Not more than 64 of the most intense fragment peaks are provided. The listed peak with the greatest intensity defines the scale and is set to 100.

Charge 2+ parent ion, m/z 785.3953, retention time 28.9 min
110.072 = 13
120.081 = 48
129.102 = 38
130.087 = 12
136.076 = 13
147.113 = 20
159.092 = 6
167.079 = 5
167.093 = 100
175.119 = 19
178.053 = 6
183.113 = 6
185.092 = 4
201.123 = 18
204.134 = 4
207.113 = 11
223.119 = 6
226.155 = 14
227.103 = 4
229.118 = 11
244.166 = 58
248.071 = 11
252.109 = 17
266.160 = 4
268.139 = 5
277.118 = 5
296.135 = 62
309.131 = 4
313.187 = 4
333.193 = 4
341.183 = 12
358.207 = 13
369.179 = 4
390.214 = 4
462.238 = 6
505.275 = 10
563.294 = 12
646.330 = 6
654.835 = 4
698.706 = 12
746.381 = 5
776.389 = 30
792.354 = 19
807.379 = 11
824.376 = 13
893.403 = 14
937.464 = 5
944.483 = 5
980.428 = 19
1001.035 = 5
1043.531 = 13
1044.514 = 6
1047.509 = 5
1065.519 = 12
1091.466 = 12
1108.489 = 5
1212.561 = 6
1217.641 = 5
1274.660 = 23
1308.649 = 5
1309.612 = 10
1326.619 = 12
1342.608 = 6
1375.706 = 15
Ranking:
1. H[Carbamidomethyl]TGPITC[Carbamidomethyl]LQFNPK - leaning, 65%
2. [Carbamidomethyl]-HTGPITC[Carbamidomethyl]LQFNPK - doubtful, 25%
Protein's organism: Homo sapiens; Observed mass: 1568.776 Da
Ion assignments (best match): a1 = 167.093 | b2 = 296.135 | y2 = 244.166 | imm F = 120.081 | y1-H2O = 129.102 | parent-H2O^2 = 776.389 | y11 = 1274.660 | y1 = 147.113 | y12 = 1375.706 | y2-H2O = 226.155 | y3 = 358.207 | imm H = 110.072 | b7 = 824.376 | y1-NH3 = 130.087 | y3-NH3 = 341.183 | b9 = 1065.519 | b11 = 1326.619 | b5 = 563.294 | y4 = 505.275 | b11-NH3 = 1309.612 | b6-H2O = 646.330 | b10 = 1212.561 | y10 = 1217.641 | b8 = 937.464 | a2 = 268.139 | b9-H2O = 1047.509

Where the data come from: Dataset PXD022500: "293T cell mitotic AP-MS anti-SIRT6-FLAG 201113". The material is from Homo sapiens. The sample: strain: HEK293T; material: cells; treatment: paclitaxel (mitotic arrest); time: mitosis; medium: DMEM with 10% fetal bovine serum; extract: anti-FLAG immunoprecipitation, in-gel digest. The protease here was trypsin. The instrument in this experiment was Q Exactive HF; ions were fragmented by HCD.